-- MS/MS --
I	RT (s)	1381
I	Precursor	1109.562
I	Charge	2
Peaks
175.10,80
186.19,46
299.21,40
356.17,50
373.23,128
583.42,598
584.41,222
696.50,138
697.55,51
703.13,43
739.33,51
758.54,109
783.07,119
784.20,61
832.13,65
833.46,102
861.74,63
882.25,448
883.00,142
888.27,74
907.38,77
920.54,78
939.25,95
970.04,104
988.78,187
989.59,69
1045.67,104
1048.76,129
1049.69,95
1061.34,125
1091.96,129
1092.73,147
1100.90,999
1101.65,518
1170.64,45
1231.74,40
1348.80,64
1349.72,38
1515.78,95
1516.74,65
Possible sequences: {"EIGQQGQENADKSHIPLPTR": "99%"}
Modified residues: none
Chemical formula: C93H152N30O33
Matched intensity: 53%
Observed mass: 2217.109 Da
Stretches of unproven order: E1-I2, G3-Q5, G6-Q7, N9-D11, P16-L17, P18-T19
Matched peaks: y1 175.10; y3-NH3 356.17; y3 373.23; y5 583.42; y5 iso1 584.41; y6 696.50; y6 iso1 697.55; y13(2+) 739.33; y15(2+) 832.13; y7 833.46; y8 920.54; y18(2+) 988.78; y9 1048.76; y9 iso1 1049.69; prec-H2O(2+) 1100.90; b11 1170.64; y12 1348.80; y12 iso1 1349.72

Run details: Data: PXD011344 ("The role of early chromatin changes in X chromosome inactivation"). Organism of origin: Mus musculus. Sample conditions: strain: TX1072 female embryonic stem cell line or derived clone; material: embryonic stem cell nuclear extract; extract: anti-FLAG immunoprecipitation, on-bead digest. The proteins were cleaved with trypsin. The measurements used Orbitrap Fusion as the mass spectrometer and HCD for fragmentation. The fragment scans are low resolution (about ±0.5 m/z).